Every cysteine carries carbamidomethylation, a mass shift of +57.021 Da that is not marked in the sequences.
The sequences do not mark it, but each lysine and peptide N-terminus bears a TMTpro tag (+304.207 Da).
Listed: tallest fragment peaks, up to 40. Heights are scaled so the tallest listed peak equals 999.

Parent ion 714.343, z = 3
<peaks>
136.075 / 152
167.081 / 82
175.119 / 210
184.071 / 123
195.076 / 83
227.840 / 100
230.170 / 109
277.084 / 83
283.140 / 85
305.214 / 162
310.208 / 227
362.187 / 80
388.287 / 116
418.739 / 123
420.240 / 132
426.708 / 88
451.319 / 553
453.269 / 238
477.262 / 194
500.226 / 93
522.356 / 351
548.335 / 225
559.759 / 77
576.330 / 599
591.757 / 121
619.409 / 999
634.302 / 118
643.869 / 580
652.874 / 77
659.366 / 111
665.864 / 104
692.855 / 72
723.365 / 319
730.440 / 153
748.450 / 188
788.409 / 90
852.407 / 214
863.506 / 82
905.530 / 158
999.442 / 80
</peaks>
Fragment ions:
277.084	internal M[+15.9949]E
305.214	intact tag
310.208	y3++
420.240	b1
451.319	y1
477.262	b2
522.356	y2
548.335	a3
576.330	b3
619.409	y3
659.366	b4-CH4SO
723.365	b4
730.440	y4-H2O
748.450	y4
788.409	b5-CH4SO
852.407	b5
999.442	b6
Ranked matches:
- DGVM[+15.9949]EM[+15.9949]NS[+79.9663]IEPAK	almost certain, 99%
Elemental formula: C74[13C]14H148N17[15N]4O33PS2
Calculated monoisotopic mass: 2140.0079 Da
Bond coverage: 10 of 12
Protein's organism: Homo sapiens
Residues the ladder does not order: N7-I9

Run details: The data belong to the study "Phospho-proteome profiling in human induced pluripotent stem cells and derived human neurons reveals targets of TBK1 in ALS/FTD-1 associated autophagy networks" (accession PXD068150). This one is from Homo sapiens. The sample: method: TMTpro 18-plex, Orbitrap HCD MS2. Proteolysis: trypsin. The method of fragmentation was HCD.